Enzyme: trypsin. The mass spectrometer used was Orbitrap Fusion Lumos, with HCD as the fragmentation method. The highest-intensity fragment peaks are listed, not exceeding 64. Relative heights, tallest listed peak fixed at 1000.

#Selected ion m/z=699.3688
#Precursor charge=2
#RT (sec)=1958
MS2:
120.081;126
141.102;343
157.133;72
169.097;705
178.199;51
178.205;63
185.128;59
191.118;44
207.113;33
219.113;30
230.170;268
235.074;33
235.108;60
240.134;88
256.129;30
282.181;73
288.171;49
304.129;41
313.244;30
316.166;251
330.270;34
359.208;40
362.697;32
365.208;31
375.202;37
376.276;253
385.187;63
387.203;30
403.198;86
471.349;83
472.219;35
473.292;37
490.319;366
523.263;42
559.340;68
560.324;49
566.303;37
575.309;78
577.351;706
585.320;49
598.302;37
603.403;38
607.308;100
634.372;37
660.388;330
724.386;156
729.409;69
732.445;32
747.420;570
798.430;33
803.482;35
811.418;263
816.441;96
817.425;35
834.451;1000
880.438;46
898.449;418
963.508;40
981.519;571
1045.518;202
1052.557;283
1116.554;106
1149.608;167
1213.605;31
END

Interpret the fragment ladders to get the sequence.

At charge 2+, a precursor m/z of 699.3688 gives a neutral mass of 1396.723 Da.

From the C-terminus, the y series, with water plus one proton (19.018) as its origin:
y1 376.276: +357.258 = K(+229.16)
y2 490.319: +114.043 = N
y3 577.351: +87.032 = S
y4 724.386: +147.035 = M(+15.99)
y5 811.418: +87.032 = S
y6 898.449: +87.031 = S
y7 1045.518: +147.069 = F
y8 1116.554: +71.036 = A
y9 1213.605: +97.051 = P
What is left from the last y ion to MH+: 184.13 = a gap (could be A + L/I, in either order)

b fragments, read from the N-terminus, starting with one proton (1.007):
b2 185.128: +184.121 = a gap (could be A + L/I, in either order)
b3 282.181: +97.053 = P

From these steps alone: (184.121 Da)PAFSSM[+15.9949]SNK[+229.1629].

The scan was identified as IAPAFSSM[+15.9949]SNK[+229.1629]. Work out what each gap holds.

IA weighs 184.121, for the gap of 184.121.
Total: 1396.722 Da calculated, 1396.723 Da from the precursor.

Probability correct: 0.99
Matched peaks:
* 376.28 = y1
* 490.32 = y2
* 577.35 = y3
* 724.39 = y4
* 811.42 = y5
* 898.45 = y6
* 1045.52 = y7
* 523.26 = y7²⁺
* 1116.55 = y8
* 1213.61 = y9
* 607.31 = y9²⁺
* 185.13 = b2
* 282.18 = b3
* 473.29 = y2-NH3
* 559.34 = y3-H2O
* 560.32 = y3-NH3
* 660.39 = y4-CH4SO
* 747.42 = y5-CH4SO
* 834.45 = y6-CH4SO
* 880.44 = y6-H2O
* 981.52 = y7-CH4SO
* 1052.56 = y8-CH4SO
* 1149.61 = y9-CH4SO
* 575.31 = y9-CH4SO²⁺
* 598.30 = y9-H2O²⁺
* 157.13 = a2
* 240.13 = int. APA
* 316.17 = int. PAF
* 387.20 = int. APAF
* 403.20 = int. PAFS
* 120.08 = immonium F
* 230.17 = intact tag